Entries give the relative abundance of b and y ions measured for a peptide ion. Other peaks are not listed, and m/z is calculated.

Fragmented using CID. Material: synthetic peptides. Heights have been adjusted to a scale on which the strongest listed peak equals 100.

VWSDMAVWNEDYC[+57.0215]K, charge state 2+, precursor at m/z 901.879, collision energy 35
286.155 4 = b2,
307.143 5 = y2,
373.187 1 = b3,
470.207 8 = y3,
488.214 5 = b4,
557.237 1 = y8++,
585.234 14 = y4,
619.254 8 = b5,
658.276 2 = y10++,
690.292 19 = b6,
714.276 10 = y5,
759.305 4 = y12++,
789.360 38 = b7,
828.319 51 = y6,
852.345 8 = y13++,
975.439 18 = b8,
1014.399 100 = y7,
1089.482 5 = b9,
1113.467 44 = y8,
1184.504 30 = y9,
1218.525 7 = b10,
1315.545 8 = y10,
1333.552 6 = b11,
1430.572 6 = y11,
1496.615 5 = b12,
1517.604 22 = y12,
1656.646 5 = b13

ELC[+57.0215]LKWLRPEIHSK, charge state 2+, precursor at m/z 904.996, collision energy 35
371.204 13 = y3,
403.165 18 = b3,
472.257 1 = b7++,
484.288 22 = y4,
490.288 1 = y8++,
516.249 9 = b4,
550.308 1 = b8++,
583.327 2 = y9++,
598.834 1 = b9++,
613.330 1 = y5,
644.344 6 = b5,
647.375 6 = y10++,
663.355 3 = b10++,
703.917 12 = y11++,
710.383 58 = y6,
719.897 11 = b11++,
783.932 31 = y12++,
788.427 90 = b12++,
830.423 21 = b6,
831.943 82 = b13++,
866.484 47 = y7,
943.507 17 = b7,
979.568 46 = y8,
1099.608 69 = b8,
1165.648 100 = y9,
1196.661 3 = b9,
1293.743 30 = y10,
1325.703 46 = b10,
1406.827 6 = y11,
1438.787 38 = b11,
1566.857 2 = y12,
1575.846 13 = b12,
1662.878 1 = b13

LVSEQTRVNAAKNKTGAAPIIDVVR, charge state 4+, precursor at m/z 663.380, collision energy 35
213.160 2 = b2,
274.187 1 = y2,
300.192 1 = b3,
301.187 1 = y5++,
357.729 1 = y6++,
373.256 3 = y3,
406.255 12 = y7++,
407.725 1 = b7++,
429.234 1 = b4,
433.246 1 = b12+++,
441.774 2 = y8++,
457.259 1 = b8++,
471.260 1 = b13+++,
477.293 1 = y9++,
488.283 6 = y4,
494.631 1 = y14+++,
505.803 1 = y10++,
514.280 1 = b9++,
518.310 1 = y15+++,
541.990 1 = y16+++,
547.641 1 = b15+++,
556.327 1 = y11++,
557.293 1 = b5,
566.648 1 = b16+++,
580.004 1 = y17+++,
585.317 1 = b11++,
590.327 1 = b17+++,
601.367 13 = y5,
613.027 1 = y18+++,
620.375 1 = y12++,
646.357 2 = b19+++,
649.365 1 = b12++,
658.341 1 = b6,
665.060 1 = y19+++,
677.396 1 = y13++,
684.052 2 = b20+++,
698.743 4 = y20+++,
706.386 2 = b13++,
714.451 4 = y6,
741.429 9 = y21+++,
741.444 9 = y14++,
760.089 2 = b22+++,
770.434 2 = b14++,
776.962 2 = y15++,
784.443 3 = y22+++,
793.111 1 = b23+++,
811.504 15 = y7,
812.481 11 = y16++,
813.454 90 = y23+++,
814.442 100 = b7,
820.958 1 = b15++,
826.134 1 = b24+++,
846.477 7 = y24+++,
849.468 1 = b16++,
869.502 1 = y17++,
882.541 3 = y8,
884.987 3 = b17++,
913.510 1 = b8,
920.505 31 = b18++,
953.578 1 = y9,
1010.599 2 = y10,
1025.574 2 = b20++,
1027.553 1 = b9,
1047.611 1 = y20++,
1098.590 1 = b10,
1111.640 2 = y21++,
1111.647 2 = y11,
1139.629 1 = b22++,
1169.627 1 = b11,
1176.161 1 = y22++,
1238.698 1 = b24++,
1239.742 1 = y12,
1297.722 1 = b12,
1353.785 1 = y13,
1411.765 1 = b13,
1539.860 1 = b14

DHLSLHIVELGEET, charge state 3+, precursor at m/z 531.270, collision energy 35
227.108 1 = b4++,
249.108 2 = y2,
253.093 5 = b2,
352.180 12 = b6++,
366.177 3 = b3,
378.151 1 = y3,
408.722 14 = b7++,
435.172 1 = y4,
453.209 1 = b4,
458.256 5 = b8++,
513.759 14 = y9++,
522.777 11 = b9++,
548.256 3 = y5,
566.293 1 = b5,
570.301 1 = y10++,
579.319 9 = b10++,
607.830 8 = b11++,
613.817 1 = y11++,
670.359 1 = y12++,
672.351 40 = b12++,
677.299 1 = y6,
703.352 6 = b6,
736.873 100 = b13++,
738.888 2 = y13++,
776.367 1 = y7,
816.436 1 = b7,
889.451 1 = y8,
915.505 1 = b8,
1026.510 1 = y9,
1044.547 1 = b9,
1139.594 1 = y10,
1157.631 1 = b10,
1214.653 1 = b11,
1343.695 1 = b12

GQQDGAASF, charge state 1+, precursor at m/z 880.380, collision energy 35
314.146 4 = b3,
395.193 1 = y4,
429.173 12 = b4,
452.214 6 = y5,
486.194 9 = b5,
557.231 41 = b6,
567.241 13 = y6,
628.269 84 = b7,
695.299 30 = y7,
715.301 100 = b8,
823.358 1 = y8

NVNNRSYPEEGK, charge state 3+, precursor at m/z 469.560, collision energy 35
147.113 1 = y1,
167.092 1 = y3++,
204.134 2 = y2,
214.119 9 = b2,
280.140 10 = y5++,
299.656 2 = b5++,
328.162 2 = b3,
333.177 1 = y3,
343.172 1 = b6++,
361.671 1 = y6++,
405.187 1 = y7++,
424.704 14 = b7++,
442.204 3 = b4,
462.219 1 = y4,
483.238 1 = y8++,
537.752 1 = b9++,
540.259 5 = y9++,
559.272 28 = y5,
597.281 100 = y10++,
598.306 15 = b5,
602.273 4 = b10++,
630.784 4 = b11++,
646.815 8 = y11++,
685.338 2 = b6,
722.336 2 = y6,
809.368 1 = y7,
848.401 3 = b7

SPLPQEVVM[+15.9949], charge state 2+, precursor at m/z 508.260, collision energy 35
166.053 39 = y1,
185.092 1 = b2,
265.122 36 = y2,
298.176 9 = b3,
364.190 14 = y3,
395.229 1 = b4,
493.233 11 = y4,
523.287 8 = b5,
621.291 1 = y5,
652.330 17 = b6,
718.344 18 = y6,
751.398 51 = b7,
831.428 1 = y7,
850.467 100 = b8

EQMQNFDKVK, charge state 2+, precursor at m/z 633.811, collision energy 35
246.181 27 = y2,
258.108 24 = b2,
374.276 84 = y3,
389.149 16 = b3,
439.740 16 = y7++,
489.303 23 = y4,
505.260 79 = y8++,
517.208 9 = b4,
560.758 36 = b9++,
569.290 100 = y9++,
636.372 4 = y5,
750.414 52 = y6,
778.319 13 = b6,
878.473 30 = y7,
893.346 29 = b7,
1009.514 82 = y8,
1021.441 17 = b8,
1120.509 59 = b9,
1137.572 8 = y9

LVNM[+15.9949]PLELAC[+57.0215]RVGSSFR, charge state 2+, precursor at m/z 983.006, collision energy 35
322.187 11 = y2,
327.203 12 = b3,
409.219 12 = y3,
474.238 12 = b4,
484.740 11 = y8++,
496.251 20 = y4,
520.259 10 = y9++,
553.273 43 = y5,
571.291 17 = b5,
576.801 65 = y10++,
641.322 13 = y11++,
652.341 57 = y6,
657.339 7 = b11++,
684.375 11 = b6,
735.384 17 = b13++,
746.390 100 = y13++,
778.900 21 = b14++,
808.442 34 = y7,
813.417 42 = b7,
819.908 23 = y14++,
822.416 14 = b15++,
876.930 66 = y15++,
895.950 33 = b16++,
926.464 48 = y16++,
926.502 48 = b8,
968.473 46 = y8,
997.539 13 = b9,
1039.510 23 = y9,
1152.594 97 = y10,
1157.569 8 = b10,
1281.637 17 = y11,
1313.670 26 = b11,
1394.721 5 = y12,
1412.739 22 = b12,
1469.760 4 = b13,
1491.774 10 = y13,
1556.792 5 = b14,
1638.809 3 = y14,
1643.824 10 = b15,
1790.893 25 = b16

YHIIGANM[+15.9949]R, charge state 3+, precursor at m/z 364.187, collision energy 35
161.581 1 = y2++,
175.119 6 = y1,
207.610 1 = b3++,
218.602 43 = y3++,
254.121 24 = y4++,
264.152 18 = b4++,
282.632 47 = y5++,
292.663 12 = b5++,
301.130 81 = b2,
322.154 22 = y2,
328.182 76 = b6++,
339.174 9 = y6++,
385.203 10 = b7++,
395.716 3 = y7++,
414.214 14 = b3,
436.197 100 = y3,
458.721 8 = b8++,
464.245 1 = y8++,
507.234 17 = y4,
527.298 33 = b4,
564.256 26 = y5,
584.319 27 = b5,
655.356 23 = b6,
769.399 1 = b7

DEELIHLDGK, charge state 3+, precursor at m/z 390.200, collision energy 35
147.113 4 = y1,
160.084 1 = y3++,
204.134 21 = y2,
245.077 31 = b2,
285.156 17 = y5++,
319.161 4 = y3,
341.698 39 = y6++,
369.177 5 = b6++,
374.119 10 = b3,
398.240 18 = y7++,
425.719 1 = b7++,
432.245 5 = y4,
462.761 100 = y8++,
483.232 14 = b8++,
487.203 5 = b4,
511.743 2 = b9++,
527.282 14 = y9++,
569.304 7 = y5,
600.288 2 = b5,
682.388 4 = y6,
737.346 1 = b6,
795.472 1 = y7,
850.430 1 = b7